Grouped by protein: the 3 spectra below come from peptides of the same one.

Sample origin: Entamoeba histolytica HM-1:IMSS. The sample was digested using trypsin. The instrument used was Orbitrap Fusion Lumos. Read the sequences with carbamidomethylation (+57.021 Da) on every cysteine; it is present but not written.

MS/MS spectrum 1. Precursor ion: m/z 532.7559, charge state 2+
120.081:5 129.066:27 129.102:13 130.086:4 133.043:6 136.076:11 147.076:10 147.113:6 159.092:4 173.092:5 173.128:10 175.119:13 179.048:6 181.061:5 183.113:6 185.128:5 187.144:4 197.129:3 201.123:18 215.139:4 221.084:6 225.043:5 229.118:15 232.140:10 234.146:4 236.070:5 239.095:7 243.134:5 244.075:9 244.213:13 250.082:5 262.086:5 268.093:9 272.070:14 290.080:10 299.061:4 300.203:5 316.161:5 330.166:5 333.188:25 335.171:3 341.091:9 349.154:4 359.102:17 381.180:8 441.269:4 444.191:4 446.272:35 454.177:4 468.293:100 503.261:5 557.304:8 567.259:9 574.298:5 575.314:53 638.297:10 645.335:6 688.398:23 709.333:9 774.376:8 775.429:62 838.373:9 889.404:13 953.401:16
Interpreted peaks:
- immonium C(cam), 133.04
- y1, 175.12
- y2, 232.14
- a2, 262.09
- b2-H2O, 272.07
- b2, 290.08
- y3-NH3, 316.16
- int(SLE), 330.17
- y3, 333.19
- b3-H2O, 359.10
- y4, 446.27
- y5-H2O, 557.30
- y5, 575.31
- y6, 688.40
- y7, 775.43
Top candidate: ECSLEITGR
P(correct): 0.99
Close rivals: none

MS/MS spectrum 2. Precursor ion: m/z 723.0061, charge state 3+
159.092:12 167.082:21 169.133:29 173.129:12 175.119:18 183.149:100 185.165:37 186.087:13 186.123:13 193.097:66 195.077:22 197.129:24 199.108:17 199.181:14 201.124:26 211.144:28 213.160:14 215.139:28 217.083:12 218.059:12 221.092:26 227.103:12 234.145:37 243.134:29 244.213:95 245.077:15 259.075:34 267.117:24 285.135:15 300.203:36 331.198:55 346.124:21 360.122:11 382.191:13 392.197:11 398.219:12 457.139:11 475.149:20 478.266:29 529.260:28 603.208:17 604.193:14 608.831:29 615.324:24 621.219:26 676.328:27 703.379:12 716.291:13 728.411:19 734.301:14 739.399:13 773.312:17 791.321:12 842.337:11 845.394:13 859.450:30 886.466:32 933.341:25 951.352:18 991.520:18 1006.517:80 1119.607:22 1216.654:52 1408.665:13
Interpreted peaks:
- y2, 234.15
- b2-NH3, 259.08
- y3, 331.20
- int(TDE), 346.12
- b3-NH3, 360.12
- int(MIH), 382.19
- int(IFM), 392.20
- int(IHF), 398.22
- b4-NH3, 475.15
- y4, 478.27
- int(FMIH), 529.26
- b5-H2O, 603.21
- b5-NH3, 604.19
- y10(2+), 608.83
- y5, 615.32
- b5, 621.22
- b6-H2O, 716.29
- y6, 728.41
- b6, 734.30
- int(PIFMIH), 739.40
- b7-H2O, 773.31
- b7, 791.32
- y7, 859.45
- b8-H2O, 933.34
- b8, 951.35
- y8, 1006.52
- y9, 1119.61
- y10, 1216.65
Top candidate: QM[+15.9949]TDEIGCPIFMIHFPSK
P(correct): 0.99
Close rivals: none

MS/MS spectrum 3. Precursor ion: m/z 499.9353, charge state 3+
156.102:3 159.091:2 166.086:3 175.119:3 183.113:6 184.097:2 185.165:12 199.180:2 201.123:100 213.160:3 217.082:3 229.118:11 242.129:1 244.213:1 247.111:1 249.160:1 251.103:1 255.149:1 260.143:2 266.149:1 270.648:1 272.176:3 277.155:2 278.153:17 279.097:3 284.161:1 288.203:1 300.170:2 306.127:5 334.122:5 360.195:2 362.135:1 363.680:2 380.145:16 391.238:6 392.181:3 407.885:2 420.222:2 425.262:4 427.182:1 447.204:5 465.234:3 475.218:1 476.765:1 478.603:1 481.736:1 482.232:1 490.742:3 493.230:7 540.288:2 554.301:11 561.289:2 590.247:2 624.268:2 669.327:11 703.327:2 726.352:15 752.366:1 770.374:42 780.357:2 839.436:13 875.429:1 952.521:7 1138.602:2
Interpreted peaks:
- immonium W, 159.09
- y1, 175.12
- a2, 185.17
- b2, 213.16
- y4(2+), 270.65
- y2, 288.20
- b3, 360.20
- y6(2+), 363.68
- y7(2+), 420.22
- y3, 425.26
- int(M[+15.9949]WL), 447.20
- y8(2+), 476.77
- prec-CH4SO(3+), 478.60
- y4, 540.29
- y9-NH3(2+), 561.29
- y5, 669.33
- y6, 726.35
- y7, 839.44
- y8, 952.52
- y9, 1138.60
Top candidate: LVM[+15.9949]WLLGEDHIR
P(correct): 0.99
Close rivals: none

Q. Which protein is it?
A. asparagine--tRNA ligase (EHI_126920, C4LWW8).

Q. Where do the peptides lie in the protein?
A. ECSLEITGR (77-85), QMTDEIGCPIFMIHFPSK (329-346), LVMWLLGEDHIR (426-437).

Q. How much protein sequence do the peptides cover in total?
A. The protein has 451 residues and they cover 39 of them (9%).